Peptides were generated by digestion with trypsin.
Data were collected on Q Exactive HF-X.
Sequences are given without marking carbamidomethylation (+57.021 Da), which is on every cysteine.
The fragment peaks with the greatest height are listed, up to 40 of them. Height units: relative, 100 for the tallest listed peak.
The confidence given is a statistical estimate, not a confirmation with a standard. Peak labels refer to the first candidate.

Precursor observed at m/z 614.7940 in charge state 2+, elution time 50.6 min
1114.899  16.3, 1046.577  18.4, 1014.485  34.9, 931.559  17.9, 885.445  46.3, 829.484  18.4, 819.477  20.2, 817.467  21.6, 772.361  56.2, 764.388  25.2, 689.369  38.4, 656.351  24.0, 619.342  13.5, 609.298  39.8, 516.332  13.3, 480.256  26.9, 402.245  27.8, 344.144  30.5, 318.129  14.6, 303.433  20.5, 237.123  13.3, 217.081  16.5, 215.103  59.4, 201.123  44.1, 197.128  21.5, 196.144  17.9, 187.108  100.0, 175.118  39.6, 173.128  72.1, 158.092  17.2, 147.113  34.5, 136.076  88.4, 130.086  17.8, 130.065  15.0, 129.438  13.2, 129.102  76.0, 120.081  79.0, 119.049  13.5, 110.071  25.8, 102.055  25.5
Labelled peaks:
ion	m/z
a2	187.108
imm. Y	136.076
imm. F	120.081
b2	215.103
y6	772.361
y7	885.445
y5	609.298
y1	175.118
y8	1014.485
b3	344.144
y4	480.256
imm. E	102.055
y1-NH3	158.092
Plausible peptides:
1. DVELYEAFSR | very strong
PTMs: none | Theoretical neutral mass: 1227.5772 Da | Bond coverage: 6 of 9 | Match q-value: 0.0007